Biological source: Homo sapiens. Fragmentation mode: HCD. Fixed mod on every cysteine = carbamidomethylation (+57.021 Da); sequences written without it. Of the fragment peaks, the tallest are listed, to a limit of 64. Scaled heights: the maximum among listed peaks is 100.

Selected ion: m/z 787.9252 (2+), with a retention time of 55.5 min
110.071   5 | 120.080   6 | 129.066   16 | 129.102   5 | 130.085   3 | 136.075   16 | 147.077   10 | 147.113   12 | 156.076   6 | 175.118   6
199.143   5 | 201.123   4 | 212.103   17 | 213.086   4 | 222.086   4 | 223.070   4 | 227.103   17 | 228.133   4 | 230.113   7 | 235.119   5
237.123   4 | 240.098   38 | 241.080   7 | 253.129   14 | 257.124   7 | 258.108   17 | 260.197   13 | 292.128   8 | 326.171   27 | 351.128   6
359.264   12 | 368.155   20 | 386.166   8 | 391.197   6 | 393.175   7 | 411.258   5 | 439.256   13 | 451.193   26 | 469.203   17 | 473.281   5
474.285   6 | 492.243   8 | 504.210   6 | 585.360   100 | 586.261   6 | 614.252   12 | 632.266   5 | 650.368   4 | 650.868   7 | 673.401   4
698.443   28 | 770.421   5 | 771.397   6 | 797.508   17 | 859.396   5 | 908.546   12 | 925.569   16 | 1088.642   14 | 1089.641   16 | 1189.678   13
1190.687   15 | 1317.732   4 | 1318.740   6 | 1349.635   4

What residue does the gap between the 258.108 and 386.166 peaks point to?
Peak-to-peak difference 128.058; matches glutamine (Q), residue mass 128.059.

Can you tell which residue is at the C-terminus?
Lysine, K.

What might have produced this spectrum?
#1 EQQTYQVIPEVIK [0.99]

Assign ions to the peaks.
147.113 y1, 260.197 y2, 359.264 y3, 585.360 y5, 698.443 y6, 797.508 y7, 925.569 y8, 1088.642 y9, 1189.678 y10, 1317.732 y11, 258.108 b2, 386.166 b3, 129.102 y1-18, 130.085 y1-17, 908.546 y8-17, 650.368 y11-18^2, 240.098 b2-18, 241.080 b2-17, 368.155 b3-18, 469.203 b4-18, 632.266 b5-18, 859.396 b7-18, 230.113 a2, 227.103 int PE, 228.133 int QV, 257.124 int QQ, 292.128 int YQ, 326.171 int PEV, 391.197 int YQV, 393.175 int QTY, 439.256 int VIPE, 492.243 int TYQV, 136.075 Y immonium, 1089.641 y9 M+1, 1190.687 y10 M+1, 1318.740 y11 M+1

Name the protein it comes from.
Eukaryotic translation initiation factor 3 subunit L (EIF3L, Q9Y262), residues 41 to 53.

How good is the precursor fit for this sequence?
+0.4 ppm, based on a calculated m/z of 787.9249.

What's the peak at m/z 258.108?
The peak at m/z 258.108 is b2: the first 2 residues (EQ), charge 1+.